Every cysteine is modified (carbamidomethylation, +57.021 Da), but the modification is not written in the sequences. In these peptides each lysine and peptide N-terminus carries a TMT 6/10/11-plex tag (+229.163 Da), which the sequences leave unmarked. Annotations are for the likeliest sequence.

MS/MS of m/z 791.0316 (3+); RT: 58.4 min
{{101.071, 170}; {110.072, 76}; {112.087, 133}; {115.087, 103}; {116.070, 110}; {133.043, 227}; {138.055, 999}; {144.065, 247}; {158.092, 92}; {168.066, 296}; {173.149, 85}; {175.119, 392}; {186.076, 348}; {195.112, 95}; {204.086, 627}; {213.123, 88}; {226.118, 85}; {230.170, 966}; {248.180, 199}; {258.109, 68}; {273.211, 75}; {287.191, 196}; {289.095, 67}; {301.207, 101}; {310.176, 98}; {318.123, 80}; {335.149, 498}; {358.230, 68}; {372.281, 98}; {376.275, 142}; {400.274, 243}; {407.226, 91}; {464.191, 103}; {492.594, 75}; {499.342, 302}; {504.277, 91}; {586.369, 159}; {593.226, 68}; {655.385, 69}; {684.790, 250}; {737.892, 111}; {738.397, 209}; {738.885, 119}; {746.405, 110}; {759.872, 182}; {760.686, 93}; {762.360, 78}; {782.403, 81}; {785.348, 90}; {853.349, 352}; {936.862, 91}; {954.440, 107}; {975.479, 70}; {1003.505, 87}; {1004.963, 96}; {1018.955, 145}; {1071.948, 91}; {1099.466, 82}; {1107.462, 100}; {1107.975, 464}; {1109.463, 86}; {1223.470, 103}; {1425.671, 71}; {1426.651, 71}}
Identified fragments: [(230.17, "intact tag"), (335.15, "y2+"), (175.12, "y1+"), (853.35, "y6+"), (499.34, "b3+"), (684.79, "y11++"), (400.27, "b2+"), (133.04, "C(cam) immonium"), (287.19, "b1+"), (759.87, "b12++"), (101.07, "Q immonium"), (586.37, "b4+"), (1018.96, "b16++"), (112.09, "R-NH3 immonium"), (746.41, "b5+"), (954.44, "b15++"), (464.19, "y3+"), (372.28, "a2+"), (158.09, "y1-NH3+"), (936.86, "y15++"), (785.35, "precursor-NH3+++"), (1003.51, "b7+"), (318.12, "y2-NH3+"), (258.11, "internal EGA"), (593.23, "y4+")]
Peptide candidates:
1. GLVSCQEGAACRPYEECR (near certain)
Mods: only the fixed ones
Formula: C93[13C]4H156N29[15N]O33S3
Intensity explained: 46%
Backbone bonds with an ion: 11 of 17
Protein: Fc gamma binding protein (FCGBP, A0A3Q2I7S8)
Residues: 2120-2137
Taxon: Equus caballus
Specificity: one end was not made by the enzyme
Stretches of unproven order: Q6-E7, G8-R12, P13-Y14

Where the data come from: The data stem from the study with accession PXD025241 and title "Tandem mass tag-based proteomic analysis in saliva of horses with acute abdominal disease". The sample derives from Equus caballus. The sample: material: saliva; mixed conditions: acute abdominal disease and healthy horses with pooled internal standard. Proteolytic enzyme: trypsin. Source instrument: Q Exactive Plus.